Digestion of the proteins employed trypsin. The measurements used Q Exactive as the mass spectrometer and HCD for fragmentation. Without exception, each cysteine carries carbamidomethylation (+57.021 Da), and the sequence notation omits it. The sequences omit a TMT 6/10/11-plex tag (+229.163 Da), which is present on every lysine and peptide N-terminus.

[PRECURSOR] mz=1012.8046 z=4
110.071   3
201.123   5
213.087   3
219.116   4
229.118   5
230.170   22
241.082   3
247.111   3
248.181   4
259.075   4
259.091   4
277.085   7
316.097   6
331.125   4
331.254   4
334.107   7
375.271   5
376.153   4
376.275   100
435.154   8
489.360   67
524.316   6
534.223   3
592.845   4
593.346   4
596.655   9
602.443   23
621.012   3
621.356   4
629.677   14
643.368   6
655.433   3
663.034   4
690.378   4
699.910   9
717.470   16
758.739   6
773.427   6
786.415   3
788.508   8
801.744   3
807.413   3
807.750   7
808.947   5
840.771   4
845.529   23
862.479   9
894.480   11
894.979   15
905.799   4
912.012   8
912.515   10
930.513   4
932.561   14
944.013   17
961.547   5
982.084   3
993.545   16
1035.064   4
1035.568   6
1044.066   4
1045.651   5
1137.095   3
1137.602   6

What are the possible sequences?
SKFPEHTIM[Oxidation]AGNVVTGEM[Oxidation]VEELILSGADIIK, very high

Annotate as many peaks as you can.
110.071 (imm. H) | 201.123 (internal VT) | 219.116 (internal M[Oxidation]V-CO) | 229.118 (internal VE) | 230.170 (intact tag) | 241.082 (internal EE-H2O) | 247.111 (internal M[Oxidation]V) | 259.075 (internal EM[Oxidation]-H2O) | 259.091 (internal EE) | 277.085 (internal EM[Oxidation]) | 316.097 (internal GEM[Oxidation]-H2O) | 331.125 (internal SGAD) | 334.107 (internal GEM[Oxidation]) | 376.153 (internal EM[Oxidation]V) | 376.275 (y1) | 435.154 (internal TGEM[Oxidation]) | 489.360 (y2) | 524.316 (b5^2) | 592.845 (b6^2) | 593.346 (b6^2 13C) | 596.655 (b12^3) | 602.443 (y3) | 629.677 (b13^3) | 643.368 (b7^2) | 699.910 (b8^2) | 717.470 (y4) | 773.427 (b9^2) | 788.508 (y5) | 807.413 (b18^3) | 807.750 (b18^3 13C) | 808.947 (b10^2) | 845.529 (y6) | 894.480 (b12^2) | 894.979 (b12^2 13C) | 932.561 (y7) | 944.013 (b13^2) | 993.545 (b14^2) | 1035.064 (b15-H2O^2) | 1035.568 (b15-H2O^2 13C) | 1044.066 (b15^2) | 1045.651 (y8) | 1137.095 (b17^2) | 1137.602 (b17^2 13C)

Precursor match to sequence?
Using the theoretical m/z of 1012.8043, one obtains an error of +0.3 ppm.

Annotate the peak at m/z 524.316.
The m/z 524.316 peak is b5^2, meaning the first 5 residues (SKFPE), charge 2+.

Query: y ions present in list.
y1, y2, y3, y4, y5, y6, y7 and y8.